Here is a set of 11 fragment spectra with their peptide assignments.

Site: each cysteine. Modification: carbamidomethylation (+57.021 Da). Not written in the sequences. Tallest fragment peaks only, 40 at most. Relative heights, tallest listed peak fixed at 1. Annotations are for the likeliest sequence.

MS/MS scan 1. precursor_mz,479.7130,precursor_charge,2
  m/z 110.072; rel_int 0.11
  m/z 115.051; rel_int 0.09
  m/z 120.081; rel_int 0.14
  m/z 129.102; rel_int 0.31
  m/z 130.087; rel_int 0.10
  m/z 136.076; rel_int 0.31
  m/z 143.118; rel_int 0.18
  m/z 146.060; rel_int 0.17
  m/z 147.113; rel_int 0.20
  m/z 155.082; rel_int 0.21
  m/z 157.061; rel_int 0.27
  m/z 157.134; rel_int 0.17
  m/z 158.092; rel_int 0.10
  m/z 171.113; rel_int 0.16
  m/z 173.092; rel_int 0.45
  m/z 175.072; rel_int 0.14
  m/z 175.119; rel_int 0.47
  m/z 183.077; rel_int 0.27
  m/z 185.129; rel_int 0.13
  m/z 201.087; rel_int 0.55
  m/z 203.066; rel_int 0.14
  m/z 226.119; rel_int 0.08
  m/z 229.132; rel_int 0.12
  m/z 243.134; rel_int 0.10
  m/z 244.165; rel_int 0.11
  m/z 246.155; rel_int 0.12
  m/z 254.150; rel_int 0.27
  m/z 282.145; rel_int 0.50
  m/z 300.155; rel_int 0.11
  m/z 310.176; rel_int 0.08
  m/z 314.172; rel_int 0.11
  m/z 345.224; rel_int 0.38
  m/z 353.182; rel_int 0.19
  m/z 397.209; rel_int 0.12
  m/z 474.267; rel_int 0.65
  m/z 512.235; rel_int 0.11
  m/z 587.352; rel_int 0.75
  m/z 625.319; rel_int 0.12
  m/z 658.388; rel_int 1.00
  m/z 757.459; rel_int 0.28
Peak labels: 147.113 = y1; 310.176 = y2; 397.209 = y3; 512.235 = y4; 625.319 = y5; 203.066 = b2; 129.102 = y1-H2O; 130.087 = y1-NH3; 175.072 = a2; 136.076 = imm Y
Peptide matches:
#1 SDMLDSYK [fairly high]
Modified residues: none
Error: +0.1 ppm
Share of listed intensity explained: 17%
Bond coverage: 6 of 7

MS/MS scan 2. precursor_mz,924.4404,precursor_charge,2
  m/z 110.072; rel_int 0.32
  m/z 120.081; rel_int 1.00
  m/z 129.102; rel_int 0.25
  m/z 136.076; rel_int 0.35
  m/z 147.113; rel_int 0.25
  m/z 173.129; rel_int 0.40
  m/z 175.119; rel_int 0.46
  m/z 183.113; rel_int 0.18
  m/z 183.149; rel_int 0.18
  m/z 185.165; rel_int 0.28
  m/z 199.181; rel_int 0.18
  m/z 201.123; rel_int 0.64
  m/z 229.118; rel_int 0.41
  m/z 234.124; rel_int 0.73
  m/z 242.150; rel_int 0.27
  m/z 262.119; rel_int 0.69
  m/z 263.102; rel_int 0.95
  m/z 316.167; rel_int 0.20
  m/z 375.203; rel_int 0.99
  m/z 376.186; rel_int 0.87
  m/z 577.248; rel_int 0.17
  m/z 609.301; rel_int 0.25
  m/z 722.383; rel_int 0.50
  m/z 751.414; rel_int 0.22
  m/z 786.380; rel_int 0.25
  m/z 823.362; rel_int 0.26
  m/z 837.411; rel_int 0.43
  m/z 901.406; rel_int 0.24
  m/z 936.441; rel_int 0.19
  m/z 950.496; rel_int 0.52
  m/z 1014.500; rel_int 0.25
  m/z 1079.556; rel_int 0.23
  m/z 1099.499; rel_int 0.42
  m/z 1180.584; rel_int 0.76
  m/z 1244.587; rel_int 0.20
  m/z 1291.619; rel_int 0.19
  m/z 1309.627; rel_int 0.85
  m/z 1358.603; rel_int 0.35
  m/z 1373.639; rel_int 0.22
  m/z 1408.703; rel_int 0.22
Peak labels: 175.119 = y1; 786.380 = y6; 901.406 = y7; 1014.500 = y8; 1244.587 = y10; 1373.639 = y11; 263.102 = b2; 376.186 = b3; 609.301 = y5-CH4SO; 722.383 = y6-CH4SO; 837.411 = y7-CH4SO; 950.496 = y8-CH4SO; 1180.584 = y10-CH4SO; 1309.627 = y11-CH4SO; 1408.703 = y12-CH4SO; 120.081 = imm F; 136.076 = imm Y
Peptide matches:
#1 FDLVETELDLTYSM[Oxidation]R [high]
Modified residues: oxidation on M14
Error: +0.2 ppm
Share of listed intensity explained: 51%
Bond coverage: 8 of 14

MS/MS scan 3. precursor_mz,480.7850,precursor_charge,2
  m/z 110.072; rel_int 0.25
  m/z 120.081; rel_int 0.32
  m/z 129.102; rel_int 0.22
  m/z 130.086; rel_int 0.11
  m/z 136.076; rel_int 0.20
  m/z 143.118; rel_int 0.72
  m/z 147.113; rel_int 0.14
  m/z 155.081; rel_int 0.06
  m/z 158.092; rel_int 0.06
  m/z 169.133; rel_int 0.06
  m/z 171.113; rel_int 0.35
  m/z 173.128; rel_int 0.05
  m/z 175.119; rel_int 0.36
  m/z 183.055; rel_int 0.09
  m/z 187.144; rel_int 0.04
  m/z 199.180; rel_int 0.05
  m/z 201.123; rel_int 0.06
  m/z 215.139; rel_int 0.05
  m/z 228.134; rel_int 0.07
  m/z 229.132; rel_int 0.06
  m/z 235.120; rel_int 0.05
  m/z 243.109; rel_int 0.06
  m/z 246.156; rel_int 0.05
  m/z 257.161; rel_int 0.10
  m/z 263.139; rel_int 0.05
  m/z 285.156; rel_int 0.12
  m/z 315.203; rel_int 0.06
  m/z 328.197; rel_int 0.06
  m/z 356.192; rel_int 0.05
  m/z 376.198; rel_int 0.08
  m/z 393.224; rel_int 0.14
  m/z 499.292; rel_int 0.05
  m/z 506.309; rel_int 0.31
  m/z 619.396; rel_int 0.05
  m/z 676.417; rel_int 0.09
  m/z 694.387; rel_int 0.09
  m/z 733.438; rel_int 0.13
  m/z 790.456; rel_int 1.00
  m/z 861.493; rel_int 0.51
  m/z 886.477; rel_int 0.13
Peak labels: 175.119 = y1; 246.156 = y2; 393.224 = y3; 506.309 = y4; 619.396 = y5; 676.417 = y6; 733.438 = y7; 790.456 = y8; 861.493 = y9; 171.113 = b2; 228.134 = b3; 285.156 = b4; 158.092 = y1-NH3; 229.132 = y2-NH3; 376.198 = y3-NH3; 143.118 = a2; 257.161 = a4; 243.109 = int(AGGG); 120.081 = imm F
Peptide matches:
#1 VAGGGIIFAR [high]
Modified residues: none
Error: +0.2 ppm
Share of listed intensity explained: 70%
Bond coverage: 9 of 9

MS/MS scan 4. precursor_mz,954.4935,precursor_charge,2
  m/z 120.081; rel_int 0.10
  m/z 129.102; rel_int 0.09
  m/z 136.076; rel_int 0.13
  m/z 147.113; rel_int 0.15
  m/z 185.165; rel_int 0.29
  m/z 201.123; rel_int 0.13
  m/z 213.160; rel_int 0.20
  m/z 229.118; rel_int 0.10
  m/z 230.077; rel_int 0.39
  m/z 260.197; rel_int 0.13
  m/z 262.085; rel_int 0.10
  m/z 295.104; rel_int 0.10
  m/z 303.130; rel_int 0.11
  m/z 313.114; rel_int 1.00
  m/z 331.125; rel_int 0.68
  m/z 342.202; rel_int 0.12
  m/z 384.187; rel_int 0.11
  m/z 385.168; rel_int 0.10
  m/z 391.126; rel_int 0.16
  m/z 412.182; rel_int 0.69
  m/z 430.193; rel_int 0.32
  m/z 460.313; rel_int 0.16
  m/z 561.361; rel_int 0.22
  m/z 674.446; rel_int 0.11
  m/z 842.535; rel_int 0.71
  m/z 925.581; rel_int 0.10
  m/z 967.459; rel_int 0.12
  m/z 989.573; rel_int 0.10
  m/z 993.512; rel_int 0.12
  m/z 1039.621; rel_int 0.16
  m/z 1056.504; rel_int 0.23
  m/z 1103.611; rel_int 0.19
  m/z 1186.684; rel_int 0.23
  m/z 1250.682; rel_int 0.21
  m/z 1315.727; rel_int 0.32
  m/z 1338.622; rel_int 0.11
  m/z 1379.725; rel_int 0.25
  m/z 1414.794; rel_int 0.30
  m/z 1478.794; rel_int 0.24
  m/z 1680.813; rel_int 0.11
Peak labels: 147.113 = y1; 260.197 = y2; 460.313 = y4; 561.361 = y5; 674.446 = y6; 842.535 = y8; 989.573 = y9; 1103.611 = y10; 1250.682 = y11; 1379.725 = y12; 1478.794 = y13; 230.077 = b2; 331.125 = b3; 430.193 = b4; 129.102 = y1-H2O; 1039.621 = y10-CH4SO; 1186.684 = y11-CH4SO; 1315.727 = y12-CH4SO; 1414.794 = y13-CH4SO; 313.114 = b3-H2O; 412.182 = b4-H2O; 303.130 = a3; 201.123 = int(TV); 229.118 = int(VE); 262.085 = int(NM[Oxidation]); 120.081 = imm F
Peptide matches:
#1 DNTVVEFNM[Oxidation]PALTSLLK [high]
Modified residues: oxidation on M9
Error: +0.8 ppm
Share of listed intensity explained: 78%
Bond coverage: 13 of 16

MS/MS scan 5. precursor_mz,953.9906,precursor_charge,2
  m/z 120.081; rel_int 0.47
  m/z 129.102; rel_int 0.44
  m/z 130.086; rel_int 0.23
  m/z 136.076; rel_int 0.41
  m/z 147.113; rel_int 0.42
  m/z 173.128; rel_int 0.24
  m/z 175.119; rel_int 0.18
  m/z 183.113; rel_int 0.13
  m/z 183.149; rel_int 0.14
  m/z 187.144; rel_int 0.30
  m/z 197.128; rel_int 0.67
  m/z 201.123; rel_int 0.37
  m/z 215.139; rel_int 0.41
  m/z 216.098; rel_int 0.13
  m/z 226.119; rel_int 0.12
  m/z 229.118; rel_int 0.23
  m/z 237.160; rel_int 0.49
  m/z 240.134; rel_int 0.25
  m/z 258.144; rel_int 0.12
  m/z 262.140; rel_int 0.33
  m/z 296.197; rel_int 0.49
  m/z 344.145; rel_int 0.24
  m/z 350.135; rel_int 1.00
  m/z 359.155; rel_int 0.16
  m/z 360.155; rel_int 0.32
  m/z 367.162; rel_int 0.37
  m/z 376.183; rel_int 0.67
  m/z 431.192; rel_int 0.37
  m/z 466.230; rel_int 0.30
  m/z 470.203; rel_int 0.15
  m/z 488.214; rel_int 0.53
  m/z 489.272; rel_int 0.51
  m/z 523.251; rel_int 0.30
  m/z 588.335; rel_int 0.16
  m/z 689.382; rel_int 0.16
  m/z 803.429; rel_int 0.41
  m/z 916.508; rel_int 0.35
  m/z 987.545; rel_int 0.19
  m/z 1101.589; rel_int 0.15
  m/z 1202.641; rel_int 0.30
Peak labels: 147.113 = y1; 262.140 = y2; 376.183 = y3; 489.272 = y4; 588.335 = y5; 689.382 = y6; 803.429 = y7; 916.508 = y8; 987.545 = y9; 1101.589 = y10; 1202.641 = y11; 215.139 = b2; 129.102 = y1-H2O; 130.086 = y1-NH3; 359.155 = y3-NH3; 197.128 = b2-H2O; 296.197 = b3-H2O; 187.144 = a2; 173.128 = int(TV-CO); 183.113 = int(TV-H2O); 201.123 = int(TV); 216.098 = int(TN); 229.118 = int(VE); 344.145 = int(VED); 120.081 = imm F
Peptide matches:
#1 LTVEDFTNAINTVINDK [high]
Modified residues: none
Error: -0.9 ppm
Share of listed intensity explained: 62%
Bond coverage: 12 of 16

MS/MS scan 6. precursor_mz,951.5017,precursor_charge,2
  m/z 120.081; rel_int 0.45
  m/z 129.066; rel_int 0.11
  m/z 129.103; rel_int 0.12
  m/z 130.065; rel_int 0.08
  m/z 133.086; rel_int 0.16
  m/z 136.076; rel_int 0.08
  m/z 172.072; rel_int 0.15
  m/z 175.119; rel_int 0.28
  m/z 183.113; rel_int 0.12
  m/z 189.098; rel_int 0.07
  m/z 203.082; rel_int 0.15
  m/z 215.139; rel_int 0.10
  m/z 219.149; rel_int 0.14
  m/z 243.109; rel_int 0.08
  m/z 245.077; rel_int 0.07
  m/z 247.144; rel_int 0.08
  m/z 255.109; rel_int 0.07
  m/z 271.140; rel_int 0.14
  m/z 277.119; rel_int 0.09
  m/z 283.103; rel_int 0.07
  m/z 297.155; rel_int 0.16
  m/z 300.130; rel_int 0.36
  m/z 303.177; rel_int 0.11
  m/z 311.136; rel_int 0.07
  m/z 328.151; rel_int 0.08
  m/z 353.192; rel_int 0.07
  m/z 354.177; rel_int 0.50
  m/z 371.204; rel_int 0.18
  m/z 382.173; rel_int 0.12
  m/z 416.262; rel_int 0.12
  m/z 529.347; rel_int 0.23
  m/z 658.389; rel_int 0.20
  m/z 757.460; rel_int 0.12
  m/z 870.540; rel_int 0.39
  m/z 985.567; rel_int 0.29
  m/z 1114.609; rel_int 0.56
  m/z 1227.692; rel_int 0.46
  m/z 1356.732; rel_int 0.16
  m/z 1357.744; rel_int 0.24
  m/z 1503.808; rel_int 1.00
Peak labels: 175.119 = y1; 303.177 = y2; 416.262 = y3; 529.347 = y4; 658.389 = y5; 757.460 = y6; 870.540 = y7; 985.567 = y8; 1114.609 = y9; 1227.692 = y10; 1356.732 = y11; 1503.808 = y12; 129.066 = b2; 243.109 = b3; 300.130 = b4; 283.103 = b4-NH3; 382.173 = b5-NH3; 172.072 = int(NG); 219.149 = int(VF-CO); 245.077 = int(ED); 247.144 = int(VF); 271.140 = int(NGV); 277.119 = int(FE); 120.081 = imm F; 1357.744 = y11 M+1
Peptide matches:
#1 GANGVFEIEDLVELLQR [high]
Modified residues: none
Error: -0.3 ppm
Share of listed intensity explained: 75%
Bond coverage: 15 of 16

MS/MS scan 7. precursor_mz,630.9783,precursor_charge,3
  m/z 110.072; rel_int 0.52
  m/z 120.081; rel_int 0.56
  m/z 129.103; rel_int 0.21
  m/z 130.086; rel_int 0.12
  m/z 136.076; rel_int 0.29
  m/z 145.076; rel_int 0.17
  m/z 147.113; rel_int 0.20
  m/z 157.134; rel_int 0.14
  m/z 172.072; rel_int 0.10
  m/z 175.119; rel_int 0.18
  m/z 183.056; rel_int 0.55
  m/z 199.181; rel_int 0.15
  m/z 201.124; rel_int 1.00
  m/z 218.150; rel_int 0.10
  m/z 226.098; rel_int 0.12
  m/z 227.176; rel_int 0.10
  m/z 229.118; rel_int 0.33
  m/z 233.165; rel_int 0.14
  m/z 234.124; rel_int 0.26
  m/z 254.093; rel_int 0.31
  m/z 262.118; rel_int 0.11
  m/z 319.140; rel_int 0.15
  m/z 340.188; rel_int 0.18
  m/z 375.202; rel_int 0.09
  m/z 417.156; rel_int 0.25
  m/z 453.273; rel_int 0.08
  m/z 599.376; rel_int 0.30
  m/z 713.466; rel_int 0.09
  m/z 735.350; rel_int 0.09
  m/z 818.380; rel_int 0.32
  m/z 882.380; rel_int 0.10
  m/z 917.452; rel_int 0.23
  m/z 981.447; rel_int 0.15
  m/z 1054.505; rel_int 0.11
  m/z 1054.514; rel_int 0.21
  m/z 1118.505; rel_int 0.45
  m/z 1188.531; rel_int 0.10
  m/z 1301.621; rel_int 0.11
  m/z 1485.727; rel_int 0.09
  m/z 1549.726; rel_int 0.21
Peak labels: 175.119 = y1; 735.350 = y6; 882.380 = y7; 981.447 = y8; 1118.505 = y9; 1549.726 = y13; 229.118 = b2; 1485.727 = b13; 818.380 = y7-CH4SO; 917.452 = y8-CH4SO; 1054.514 = y9-CH4SO; 201.124 = a2; 172.072 = int(GN); 199.181 = int(LI-CO); 227.176 = int(LI); 234.124 = int(NF-CO); 262.118 = int(NF); 319.140 = int(GNF); 375.202 = int(NFL); 110.072 = imm H; 120.081 = imm F
Peptide matches:
#1 DLIGNFLHVM[Oxidation]ETVCAR [high]
Modified residues: oxidation on M10
Error: +0.1 ppm
Share of listed intensity explained: 60%
Bond coverage: 8 of 15

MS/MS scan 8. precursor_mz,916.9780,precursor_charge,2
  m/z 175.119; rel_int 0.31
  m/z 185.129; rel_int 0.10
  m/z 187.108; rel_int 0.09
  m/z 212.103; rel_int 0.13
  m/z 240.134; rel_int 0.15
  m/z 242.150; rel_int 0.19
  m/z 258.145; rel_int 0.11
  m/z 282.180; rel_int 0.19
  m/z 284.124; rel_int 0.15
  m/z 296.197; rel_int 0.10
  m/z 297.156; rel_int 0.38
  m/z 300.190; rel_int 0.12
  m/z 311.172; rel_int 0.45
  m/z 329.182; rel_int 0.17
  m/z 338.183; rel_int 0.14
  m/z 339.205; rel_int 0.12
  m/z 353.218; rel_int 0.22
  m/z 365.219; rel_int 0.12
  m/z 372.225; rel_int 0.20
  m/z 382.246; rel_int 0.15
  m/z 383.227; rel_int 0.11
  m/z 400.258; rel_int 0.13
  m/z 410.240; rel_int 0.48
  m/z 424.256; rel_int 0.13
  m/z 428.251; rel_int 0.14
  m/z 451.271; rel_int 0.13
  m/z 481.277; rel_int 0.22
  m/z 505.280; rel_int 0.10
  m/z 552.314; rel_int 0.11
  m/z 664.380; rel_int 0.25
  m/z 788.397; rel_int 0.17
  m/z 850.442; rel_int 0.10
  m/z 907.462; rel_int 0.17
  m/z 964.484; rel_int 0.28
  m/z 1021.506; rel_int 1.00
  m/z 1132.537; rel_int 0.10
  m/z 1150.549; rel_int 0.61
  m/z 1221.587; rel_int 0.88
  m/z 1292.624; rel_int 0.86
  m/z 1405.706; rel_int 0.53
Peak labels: 175.119 = y1; 338.183 = y2; 451.271 = y3; 664.380 = y6; 850.442 = y8; 907.462 = y9; 964.484 = y10; 1021.506 = y11; 1150.549 = y12; 1221.587 = y13; 1292.624 = y14; 1405.706 = y15; 242.150 = b3; 329.182 = b4; 428.251 = b5; 505.280 = y4-NH3; 1132.537 = y12-H2O; 311.172 = b4-H2O; 410.240 = b5-H2O; 400.258 = a5; 185.129 = int(LA); 187.108 = int(SV); 240.134 = int(GLS-H2O); 258.145 = int(GLS); 282.180 = int(LSV-H2O); 300.190 = int(LSV)
Peptide matches:
#1 AGLSVLAAEGGGGEAAALYR [high]
Modified residues: none
Error: -0.8 ppm
Share of listed intensity explained: 77%
Bond coverage: 14 of 19

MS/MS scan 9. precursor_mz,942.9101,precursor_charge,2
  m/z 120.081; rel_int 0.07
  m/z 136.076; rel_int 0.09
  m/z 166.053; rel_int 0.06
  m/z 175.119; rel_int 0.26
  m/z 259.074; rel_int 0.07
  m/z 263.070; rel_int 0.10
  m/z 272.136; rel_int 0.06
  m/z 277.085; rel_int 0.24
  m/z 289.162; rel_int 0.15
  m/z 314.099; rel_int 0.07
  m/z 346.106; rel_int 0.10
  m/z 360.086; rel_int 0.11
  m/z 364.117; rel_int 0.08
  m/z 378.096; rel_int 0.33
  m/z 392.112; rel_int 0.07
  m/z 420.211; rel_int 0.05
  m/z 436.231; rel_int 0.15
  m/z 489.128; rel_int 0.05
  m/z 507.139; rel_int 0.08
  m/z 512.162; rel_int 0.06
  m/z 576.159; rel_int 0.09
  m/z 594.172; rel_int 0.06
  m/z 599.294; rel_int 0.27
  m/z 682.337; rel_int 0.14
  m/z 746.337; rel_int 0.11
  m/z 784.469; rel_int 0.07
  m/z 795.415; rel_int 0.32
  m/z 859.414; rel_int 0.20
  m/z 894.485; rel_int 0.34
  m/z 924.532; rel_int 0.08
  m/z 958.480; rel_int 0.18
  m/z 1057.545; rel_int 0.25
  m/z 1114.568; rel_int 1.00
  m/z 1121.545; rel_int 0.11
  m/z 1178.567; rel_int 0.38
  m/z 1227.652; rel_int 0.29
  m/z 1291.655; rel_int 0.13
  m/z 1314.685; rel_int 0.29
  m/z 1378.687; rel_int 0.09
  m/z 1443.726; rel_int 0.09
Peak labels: 175.119 = y1; 289.162 = y2; 436.231 = y3; 599.294 = y4; 859.414 = y6; 958.480 = y7; 1121.545 = y8; 1178.567 = y9; 1291.655 = y10; 1378.687 = y11; 378.096 = b3; 507.139 = b4; 594.172 = b5; 272.136 = y2-NH3; 795.415 = y6-CH4SO; 894.485 = y7-CH4SO; 1057.545 = y8-CH4SO; 1114.568 = y9-CH4SO; 1227.652 = y10-CH4SO; 1314.685 = y11-CH4SO; 1443.726 = y12-CH4SO; 314.099 = b3-CH4SO; 360.086 = b3-H2O; 489.128 = b4-H2O; 576.159 = b5-H2O; 259.074 = int(M[Oxidation]E-H2O); 263.070 = int(DM[Oxidation]); 277.085 = int(M[Oxidation]E); 346.106 = int(M[Oxidation]ES-H2O); 364.117 = int(M[Oxidation]ES); 392.112 = int(DM[Oxidation]E); 120.081 = imm F; 136.076 = imm Y
Peptide matches:
#1 DDM[Oxidation]ESLGYVLM[Oxidation]YFNR [high]
Modified residues: oxidation on M3 and oxidation on M11
Error: -0.7 ppm
Share of listed intensity explained: 91%
Bond coverage: 11 of 14

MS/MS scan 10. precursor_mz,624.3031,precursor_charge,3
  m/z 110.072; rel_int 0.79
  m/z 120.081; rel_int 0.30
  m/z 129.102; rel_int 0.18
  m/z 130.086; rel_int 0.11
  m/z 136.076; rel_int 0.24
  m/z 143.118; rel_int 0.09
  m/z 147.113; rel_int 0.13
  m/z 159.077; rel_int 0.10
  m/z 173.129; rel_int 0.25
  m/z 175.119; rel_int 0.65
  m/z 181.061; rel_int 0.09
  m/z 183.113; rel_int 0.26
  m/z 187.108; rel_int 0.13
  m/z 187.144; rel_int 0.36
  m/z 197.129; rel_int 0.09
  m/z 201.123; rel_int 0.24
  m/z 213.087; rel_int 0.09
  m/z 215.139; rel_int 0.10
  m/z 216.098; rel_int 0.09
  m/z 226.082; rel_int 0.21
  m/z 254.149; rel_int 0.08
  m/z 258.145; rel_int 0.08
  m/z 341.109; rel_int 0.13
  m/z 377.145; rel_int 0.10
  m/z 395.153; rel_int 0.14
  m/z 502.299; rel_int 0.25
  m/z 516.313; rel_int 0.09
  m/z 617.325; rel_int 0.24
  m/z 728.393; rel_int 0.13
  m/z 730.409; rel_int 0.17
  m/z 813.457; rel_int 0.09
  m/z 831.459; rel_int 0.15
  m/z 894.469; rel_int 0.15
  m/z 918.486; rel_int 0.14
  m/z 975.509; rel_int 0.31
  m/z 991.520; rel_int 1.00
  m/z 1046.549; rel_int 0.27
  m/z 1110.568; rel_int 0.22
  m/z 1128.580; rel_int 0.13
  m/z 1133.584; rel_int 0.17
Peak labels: 175.119 = y1; 894.469 = y8; 991.520 = y9; 1128.580 = y10; 1110.568 = y10-H2O; 226.082 = b2-H2O; 341.109 = b3-H2O; 216.098 = a2; 173.129 = int(LS-CO); 183.113 = int(LS-H2O); 201.123 = int(LS); 110.072 = imm H; 136.076 = imm Y
Peptide matches:
#1 ENDVDAVHPGYGLLSER [fairly high]
Modified residues: none
Error: +0.9 ppm
Share of listed intensity explained: 51%
Bond coverage: 4 of 16

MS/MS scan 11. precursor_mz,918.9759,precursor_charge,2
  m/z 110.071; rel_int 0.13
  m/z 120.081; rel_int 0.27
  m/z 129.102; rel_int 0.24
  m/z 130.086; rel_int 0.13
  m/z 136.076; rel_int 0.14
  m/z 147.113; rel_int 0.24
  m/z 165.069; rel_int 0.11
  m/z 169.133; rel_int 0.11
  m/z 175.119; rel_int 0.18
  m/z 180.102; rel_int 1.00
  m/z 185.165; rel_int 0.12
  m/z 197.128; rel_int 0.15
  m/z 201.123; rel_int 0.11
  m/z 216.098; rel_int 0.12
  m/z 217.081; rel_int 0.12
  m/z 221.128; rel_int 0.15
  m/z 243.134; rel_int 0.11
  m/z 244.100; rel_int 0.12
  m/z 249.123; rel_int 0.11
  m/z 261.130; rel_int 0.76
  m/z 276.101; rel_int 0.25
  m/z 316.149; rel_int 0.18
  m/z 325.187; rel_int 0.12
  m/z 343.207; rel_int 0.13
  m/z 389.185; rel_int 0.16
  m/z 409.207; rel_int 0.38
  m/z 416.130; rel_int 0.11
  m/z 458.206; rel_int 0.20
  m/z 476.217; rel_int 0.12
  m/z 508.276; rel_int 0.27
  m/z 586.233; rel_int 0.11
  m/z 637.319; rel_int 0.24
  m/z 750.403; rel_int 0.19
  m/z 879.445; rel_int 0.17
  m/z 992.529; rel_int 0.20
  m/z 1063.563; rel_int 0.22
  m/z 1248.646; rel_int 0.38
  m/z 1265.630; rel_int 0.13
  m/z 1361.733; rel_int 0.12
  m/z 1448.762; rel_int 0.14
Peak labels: 147.113 = y1; 409.207 = y3; 508.276 = y4; 637.319 = y5; 750.403 = y6; 879.445 = y7; 992.529 = y8; 1063.563 = y9; 1248.646 = y11; 1361.733 = y12; 1448.762 = y13; 261.130 = b2; 389.185 = b3; 476.217 = b4; 129.102 = y1-H2O; 130.086 = y1-NH3; 197.128 = b2-CH4SO; 325.187 = b3-CH4SO; 458.206 = b4-H2O; 201.123 = int(SL); 216.098 = int(QS); 243.134 = int(LE); 276.101 = int(M[Oxidation]Q); 120.081 = imm F
Peptide matches:
#1 IM[Oxidation]QSLGQALEIEVFDK [high]
Modified residues: oxidation on M2
Error: +1.8 ppm
Share of listed intensity explained: 64%
Bond coverage: 12 of 15

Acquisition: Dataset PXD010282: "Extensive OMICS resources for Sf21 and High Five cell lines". Organisms in this study: Spodoptera frugiperda and Trichoplusia ni. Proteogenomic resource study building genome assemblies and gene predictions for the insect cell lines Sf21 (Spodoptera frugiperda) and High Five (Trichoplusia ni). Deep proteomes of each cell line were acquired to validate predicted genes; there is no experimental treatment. Digestion protease: trypsin. Peaks come from MaxQuant's processed lists, in which most multiply charged fragments are given as 1+.